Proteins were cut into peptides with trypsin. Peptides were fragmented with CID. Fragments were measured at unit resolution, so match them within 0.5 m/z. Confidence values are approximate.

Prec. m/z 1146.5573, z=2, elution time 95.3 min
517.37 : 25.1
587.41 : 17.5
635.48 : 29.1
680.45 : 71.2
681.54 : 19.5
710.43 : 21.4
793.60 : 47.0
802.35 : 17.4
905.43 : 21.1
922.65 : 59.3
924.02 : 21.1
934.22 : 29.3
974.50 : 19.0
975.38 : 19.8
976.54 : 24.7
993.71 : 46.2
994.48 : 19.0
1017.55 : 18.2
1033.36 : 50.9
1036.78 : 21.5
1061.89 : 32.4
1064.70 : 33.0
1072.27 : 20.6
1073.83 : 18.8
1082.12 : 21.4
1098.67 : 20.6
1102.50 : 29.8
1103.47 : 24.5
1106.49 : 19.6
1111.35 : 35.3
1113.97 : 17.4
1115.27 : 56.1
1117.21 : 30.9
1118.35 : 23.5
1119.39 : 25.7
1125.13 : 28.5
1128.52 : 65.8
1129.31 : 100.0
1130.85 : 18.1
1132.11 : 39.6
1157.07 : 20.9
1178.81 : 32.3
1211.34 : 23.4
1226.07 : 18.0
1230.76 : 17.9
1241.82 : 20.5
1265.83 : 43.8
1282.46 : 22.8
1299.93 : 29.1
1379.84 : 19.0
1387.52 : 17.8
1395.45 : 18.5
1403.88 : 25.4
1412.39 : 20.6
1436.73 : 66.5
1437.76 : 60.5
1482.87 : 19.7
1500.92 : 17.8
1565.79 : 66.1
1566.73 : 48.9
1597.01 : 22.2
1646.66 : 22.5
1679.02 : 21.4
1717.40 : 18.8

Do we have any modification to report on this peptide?
No, none.

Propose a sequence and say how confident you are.
LNVTGEIEGNSNAAEIYAEAAR
Posterior probability: 0.99

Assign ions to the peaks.
517.37 (y5), 680.45 (y6), 681.54 (y6 isotope), 793.60 (y7), 922.65 (y8), 993.71 (y9), 1033.36 (y20^2+), 1064.70 (y10), 1178.81 (y11), 1265.83 (y12), 1299.93 (b13), 1379.84 (y13), 1436.73 (y14), 1437.76 (y14 isotope), 1482.87 (b15-NH3), 1565.79 (y15), 1566.73 (y15 isotope), 1679.02 (y16)

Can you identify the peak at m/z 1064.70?
What appears at m/z 1064.70 is y10, namely the last 10 residues (AAEIYAEAAR), charge 1+.